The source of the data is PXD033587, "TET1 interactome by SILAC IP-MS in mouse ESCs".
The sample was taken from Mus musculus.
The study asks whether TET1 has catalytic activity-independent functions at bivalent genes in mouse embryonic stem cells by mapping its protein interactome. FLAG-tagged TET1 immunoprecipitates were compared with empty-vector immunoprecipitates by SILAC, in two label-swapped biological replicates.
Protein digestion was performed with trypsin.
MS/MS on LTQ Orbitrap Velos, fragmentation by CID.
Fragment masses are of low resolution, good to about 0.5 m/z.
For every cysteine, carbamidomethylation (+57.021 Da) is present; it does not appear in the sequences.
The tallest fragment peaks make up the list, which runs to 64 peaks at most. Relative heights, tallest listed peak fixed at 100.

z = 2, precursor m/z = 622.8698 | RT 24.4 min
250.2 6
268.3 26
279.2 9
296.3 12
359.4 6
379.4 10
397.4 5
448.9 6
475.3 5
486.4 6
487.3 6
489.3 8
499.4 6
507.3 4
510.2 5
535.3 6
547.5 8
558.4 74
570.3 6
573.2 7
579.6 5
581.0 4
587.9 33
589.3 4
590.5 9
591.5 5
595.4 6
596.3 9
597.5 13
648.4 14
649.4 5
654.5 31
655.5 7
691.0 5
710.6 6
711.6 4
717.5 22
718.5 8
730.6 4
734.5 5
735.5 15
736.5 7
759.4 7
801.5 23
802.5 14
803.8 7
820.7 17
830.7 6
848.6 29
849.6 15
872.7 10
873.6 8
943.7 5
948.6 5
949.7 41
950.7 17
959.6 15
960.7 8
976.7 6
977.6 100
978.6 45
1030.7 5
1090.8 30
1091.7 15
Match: ER(+10.01)PAAISIEIK(+8.01) 99%
Mods: a heavy SILAC label on R2 and a heavy SILAC label on K11
Error: -0.4 ppm
Bonds covered: 8 of 10
Taxon: Mus musculus
Observed mass: 1243.725 Da
What each peak is:
397.4: y3
597.5: y5
710.6: y6
949.7: y9
558.4: y10^2
296.3: b2
535.3: b5
648.4: b6
735.5: b7
848.6: b8
977.6: b9
1090.8: b10
250.2: y2-18
379.4: y3-18
279.2: b2-17
717.5: b7-18
830.7: b8-18
959.6: b9-18
507.3: a5
268.3: a2 or y2
649.4: b6+i
736.5: b7+i
849.6: b8+i
950.7: y9+i
960.7: b9-18+i
978.6: b9+i
1091.7: b10+i